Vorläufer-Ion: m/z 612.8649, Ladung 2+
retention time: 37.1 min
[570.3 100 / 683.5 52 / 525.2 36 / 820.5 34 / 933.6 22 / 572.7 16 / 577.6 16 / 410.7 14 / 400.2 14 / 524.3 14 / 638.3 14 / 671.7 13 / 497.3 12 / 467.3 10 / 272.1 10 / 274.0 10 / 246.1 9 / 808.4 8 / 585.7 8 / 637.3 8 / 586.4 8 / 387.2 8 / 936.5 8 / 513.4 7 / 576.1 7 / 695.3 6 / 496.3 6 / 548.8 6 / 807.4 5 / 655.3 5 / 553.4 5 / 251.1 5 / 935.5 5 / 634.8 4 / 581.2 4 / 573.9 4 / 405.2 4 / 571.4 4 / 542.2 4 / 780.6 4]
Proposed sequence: QYLHIGLKPR [0.99]
Modified residues: none; Formula: C57H93N17O13; Calculated monoisotopic mass: 1223.7139 Da; Error: +1.1 ppm; Matched intensity: 78%; Bonds covered: 8 of 9; Neutral mass: 1223.715 Da; Residues whose order the peaks leave open: P9-R10
Ion assignments:
272.1,y2
274.0,b2-H2O
387.2,b3-H2O
400.2,y3
405.2,b3
410.7,y7++
467.3,y8++
496.3,y4-NH3
513.4,y4
524.3,b4-H2O
525.2,b4-NH3
542.2,b4
548.8,y9++
570.3,y5
571.4,y5 isotope
637.3,b5-H2O
638.3,b5-NH3
655.3,b5
683.5,y6
695.3,b6-NH3
807.4,b7-H2O
808.4,b7-NH3
820.5,y7
933.6,y8
935.5,b8-H2O
936.5,b8-NH3

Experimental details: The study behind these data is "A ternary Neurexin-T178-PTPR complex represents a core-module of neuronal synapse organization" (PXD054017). Organisms in this study: Mus musculus and Rattus norvegicus. Conditions of this sample: material: brain membrane fraction; treatment: affinity purification with anti-GBRA1; method: Orbitrap Elite, CID top10. Digestion enzyme: trypsin. Fragment tolerance: 0.5 m/z.